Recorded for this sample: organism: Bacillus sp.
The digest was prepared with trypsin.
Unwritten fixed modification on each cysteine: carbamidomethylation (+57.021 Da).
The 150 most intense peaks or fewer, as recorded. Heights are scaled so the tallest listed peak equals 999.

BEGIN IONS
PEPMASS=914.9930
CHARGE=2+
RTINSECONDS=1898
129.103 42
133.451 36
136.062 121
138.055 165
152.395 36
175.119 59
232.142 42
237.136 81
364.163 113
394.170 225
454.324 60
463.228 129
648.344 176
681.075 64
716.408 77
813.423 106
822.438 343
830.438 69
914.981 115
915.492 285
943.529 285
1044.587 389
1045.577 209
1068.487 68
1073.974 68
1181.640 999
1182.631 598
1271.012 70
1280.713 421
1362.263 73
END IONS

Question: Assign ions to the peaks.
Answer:
* 175.12 = y1
* 232.14 = y2
* 716.41 = y8
* 830.44 = y9
* 943.53 = y10
* 1044.59 = y11
* 1181.64 = y12
* 1280.71 = y13
* 822.44 = y16++
* 648.34 = b6
* 813.42 = y9-NH3
* 237.14 = HV internal
* 364.16 = PEH internal
* 463.23 = PEHV internal

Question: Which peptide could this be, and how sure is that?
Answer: GKPEHVHTLNGSGLAVGR
Match confidence: 0.99
Next best: none

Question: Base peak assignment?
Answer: m/z 1181.640 is y12: the last 12 residues (HTLNGSGLAVGR), charge 1+.

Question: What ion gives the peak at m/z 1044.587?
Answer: m/z 1044.587 = y11; the last 11 residues (TLNGSGLAVGR), charge 1+.

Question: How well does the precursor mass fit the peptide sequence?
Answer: Theoretical m/z 914.9925; mass error +0.6 ppm.